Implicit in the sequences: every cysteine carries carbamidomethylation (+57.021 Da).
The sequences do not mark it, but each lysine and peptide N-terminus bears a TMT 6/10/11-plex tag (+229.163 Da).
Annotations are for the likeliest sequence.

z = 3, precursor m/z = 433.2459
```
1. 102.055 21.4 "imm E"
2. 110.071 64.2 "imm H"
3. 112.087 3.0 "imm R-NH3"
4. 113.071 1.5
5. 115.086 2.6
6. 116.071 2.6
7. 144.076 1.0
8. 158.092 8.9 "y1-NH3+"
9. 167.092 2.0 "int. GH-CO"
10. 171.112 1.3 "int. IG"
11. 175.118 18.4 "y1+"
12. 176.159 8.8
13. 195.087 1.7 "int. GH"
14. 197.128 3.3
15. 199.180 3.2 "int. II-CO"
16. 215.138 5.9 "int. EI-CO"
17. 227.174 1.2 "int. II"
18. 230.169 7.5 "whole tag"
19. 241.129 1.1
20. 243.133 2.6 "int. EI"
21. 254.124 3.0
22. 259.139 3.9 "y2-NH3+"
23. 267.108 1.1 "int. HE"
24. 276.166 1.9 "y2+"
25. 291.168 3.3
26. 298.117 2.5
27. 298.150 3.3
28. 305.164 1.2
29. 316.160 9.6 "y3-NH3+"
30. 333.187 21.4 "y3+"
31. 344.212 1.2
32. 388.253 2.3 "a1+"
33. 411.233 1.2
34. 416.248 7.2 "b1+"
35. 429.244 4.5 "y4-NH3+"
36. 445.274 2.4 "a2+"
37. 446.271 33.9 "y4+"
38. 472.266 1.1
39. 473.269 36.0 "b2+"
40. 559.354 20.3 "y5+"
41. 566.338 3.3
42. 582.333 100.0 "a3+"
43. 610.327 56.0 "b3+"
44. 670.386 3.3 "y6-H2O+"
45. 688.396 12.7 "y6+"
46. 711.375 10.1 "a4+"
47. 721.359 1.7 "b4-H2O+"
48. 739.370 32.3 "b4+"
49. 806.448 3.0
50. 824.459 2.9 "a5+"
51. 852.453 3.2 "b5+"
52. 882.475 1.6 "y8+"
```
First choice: WGHEIIGTR
Chance of being right: 0.99
Mods: only the fixed ones | Formula: C56[13C]4H93N16[15N]O15 | Mass error: +1.3 ppm | Explained intensity: 92% | Cleavages seen: 8 of 8 | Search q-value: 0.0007 | Protein match: Thyroglobulin type-1 domain-containing protein (NEMVEDRAFT_v1g107376, A7S7B7) | Organism: Nematostella vectensis | Precursor neutral mass: 1296.716 Da | Stretches of unproven order: none

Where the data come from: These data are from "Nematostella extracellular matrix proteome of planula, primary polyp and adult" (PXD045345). The sample derives from Nematostella vectensis. Sample details: material: decellularized mesoglea (extracellular matrix). Peptides were produced with trypsin as the protease. MS used: Q Exactive.